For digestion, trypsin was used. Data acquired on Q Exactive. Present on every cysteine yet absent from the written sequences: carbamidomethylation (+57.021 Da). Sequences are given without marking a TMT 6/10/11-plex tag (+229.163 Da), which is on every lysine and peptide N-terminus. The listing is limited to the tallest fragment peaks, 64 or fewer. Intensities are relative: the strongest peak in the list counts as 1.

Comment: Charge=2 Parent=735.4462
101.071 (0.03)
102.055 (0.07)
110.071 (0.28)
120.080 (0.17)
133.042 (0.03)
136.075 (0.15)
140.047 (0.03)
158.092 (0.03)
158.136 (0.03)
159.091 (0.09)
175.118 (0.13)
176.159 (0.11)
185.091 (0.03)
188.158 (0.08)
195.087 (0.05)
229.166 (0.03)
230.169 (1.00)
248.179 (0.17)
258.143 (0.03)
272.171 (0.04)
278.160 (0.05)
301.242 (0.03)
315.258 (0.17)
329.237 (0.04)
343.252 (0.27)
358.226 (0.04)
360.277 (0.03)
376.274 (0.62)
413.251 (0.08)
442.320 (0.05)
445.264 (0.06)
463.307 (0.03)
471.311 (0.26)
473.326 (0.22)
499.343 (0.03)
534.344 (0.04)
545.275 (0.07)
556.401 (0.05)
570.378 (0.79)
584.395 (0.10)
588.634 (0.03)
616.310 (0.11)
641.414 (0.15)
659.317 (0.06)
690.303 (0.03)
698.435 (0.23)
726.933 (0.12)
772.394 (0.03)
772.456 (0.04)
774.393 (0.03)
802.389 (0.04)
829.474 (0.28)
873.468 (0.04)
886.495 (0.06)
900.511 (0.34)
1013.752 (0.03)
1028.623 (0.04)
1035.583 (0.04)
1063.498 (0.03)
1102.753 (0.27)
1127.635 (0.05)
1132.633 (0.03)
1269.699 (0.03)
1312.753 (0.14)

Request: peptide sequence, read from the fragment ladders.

The precursor ion at m/z 735.4462 carries charge 2+, so its neutral mass is 1468.878 Da.

y ions: C-terminus first, starting mass water plus a proton (19.018):
y1 376.274: +357.256 = K(+229.16)
y2 473.326: +97.052 = P
y3 570.378: +97.052 = P
y4 641.414: +71.036 = A
y5 772.456: +131.042 = M
y6 886.495: +114.039 = N
y8 1127.635: +241.140 = a gap that fits L/I + Q (order open)
Interval from the last y ion to the full peptide (MH+): 342.25 = L/I with the terminal +229.16

b-ion ladder, read starting at the N-terminus, from a single proton (1.007):
b1 343.252: +342.245 = L/I with the terminal +229.16
b2 471.311: +128.059 = Q
b3 584.395: +113.084 = L/I
b4 698.435: +114.040 = N
b5 829.474: +131.039 = M
b6 900.511: +71.037 = A
From the last b ion to the whole peptide (MH+ - H2O): 551.36 = an unread stretch

Match: LQLNMAPPK, calculated mass 1468.884 Da. The masses do not tell L from I, so that choice is not read from the ladders.

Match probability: 0.99
Ions assigned: 376.274 is y1 +K | 473.326 is y2 +P | 570.378 is y3 +P | 641.414 is y4 +A | 772.456 is y5 +M | 886.495 is y6 +N | 1127.635 is y8 +QL | 343.252 is b1 +L | 471.311 is b2 +Q | 584.395 is b3 +L | 698.435 is b4 +N | 829.474 is b5 +M | 900.511 is b6 +A | 315.258 is a1 | 556.401 is a3 | 726.933 is precursor-17^2 | 101.071 is Q immonium | 230.169 is cleaved tag